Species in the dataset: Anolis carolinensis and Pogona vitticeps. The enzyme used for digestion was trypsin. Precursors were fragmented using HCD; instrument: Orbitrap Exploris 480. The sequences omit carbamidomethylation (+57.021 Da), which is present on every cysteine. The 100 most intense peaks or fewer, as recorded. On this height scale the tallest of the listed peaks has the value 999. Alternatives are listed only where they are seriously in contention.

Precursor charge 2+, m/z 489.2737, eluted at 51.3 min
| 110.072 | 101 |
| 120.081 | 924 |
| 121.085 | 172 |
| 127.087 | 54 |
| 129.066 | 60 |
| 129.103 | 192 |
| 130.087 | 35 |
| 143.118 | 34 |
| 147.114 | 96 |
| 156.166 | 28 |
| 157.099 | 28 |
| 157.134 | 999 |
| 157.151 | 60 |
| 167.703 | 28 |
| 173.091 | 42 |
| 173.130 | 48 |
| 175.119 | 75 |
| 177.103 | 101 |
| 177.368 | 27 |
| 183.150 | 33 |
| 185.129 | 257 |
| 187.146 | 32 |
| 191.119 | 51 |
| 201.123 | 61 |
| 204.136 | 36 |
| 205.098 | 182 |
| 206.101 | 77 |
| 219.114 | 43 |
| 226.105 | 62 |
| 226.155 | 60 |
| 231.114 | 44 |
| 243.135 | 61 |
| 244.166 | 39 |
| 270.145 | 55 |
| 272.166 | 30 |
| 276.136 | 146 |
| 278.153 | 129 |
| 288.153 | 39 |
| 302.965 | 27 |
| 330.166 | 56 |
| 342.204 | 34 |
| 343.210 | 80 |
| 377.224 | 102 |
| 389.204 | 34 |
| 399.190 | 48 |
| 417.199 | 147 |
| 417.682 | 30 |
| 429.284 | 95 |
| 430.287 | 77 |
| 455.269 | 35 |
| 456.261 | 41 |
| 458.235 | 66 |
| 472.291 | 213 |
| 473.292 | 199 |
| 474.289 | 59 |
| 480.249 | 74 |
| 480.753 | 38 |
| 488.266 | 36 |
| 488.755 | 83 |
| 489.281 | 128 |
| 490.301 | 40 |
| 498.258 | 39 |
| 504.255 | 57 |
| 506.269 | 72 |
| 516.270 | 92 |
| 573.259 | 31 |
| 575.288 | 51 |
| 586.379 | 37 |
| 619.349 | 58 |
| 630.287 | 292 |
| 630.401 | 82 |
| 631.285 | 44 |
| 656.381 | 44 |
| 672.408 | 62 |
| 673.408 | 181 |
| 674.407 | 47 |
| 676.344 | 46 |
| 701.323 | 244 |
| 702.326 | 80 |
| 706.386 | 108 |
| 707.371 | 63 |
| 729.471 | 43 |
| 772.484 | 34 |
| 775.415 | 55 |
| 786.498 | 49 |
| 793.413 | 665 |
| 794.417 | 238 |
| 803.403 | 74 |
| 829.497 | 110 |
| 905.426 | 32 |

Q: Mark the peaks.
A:
129.103 → y1-H2O
130.087 → y1-NH3
147.114 → y1
157.134 → a2
185.129 → b2
244.166 → a3
272.166 → b3
278.153 → y2
330.166 → internal SLE
342.204 → internal LEV
377.224 → y3
417.199 → internal SSLE
506.269 → y4
619.349 → y5
706.386 → y6
775.415 → y7-H2O
793.413 → y7
794.417 → y7 M+1

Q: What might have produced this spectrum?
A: ALSSLEVMK
Match confidence: 0.99

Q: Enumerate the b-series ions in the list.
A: b2 and b3.

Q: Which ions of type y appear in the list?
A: y1, y2, y3, y4, y5, y6 and y7.

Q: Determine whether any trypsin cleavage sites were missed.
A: None were missed.

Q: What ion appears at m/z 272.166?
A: Assignment for m/z 272.166: b3, i.e. the first 3 residues (ALS), charge 1+.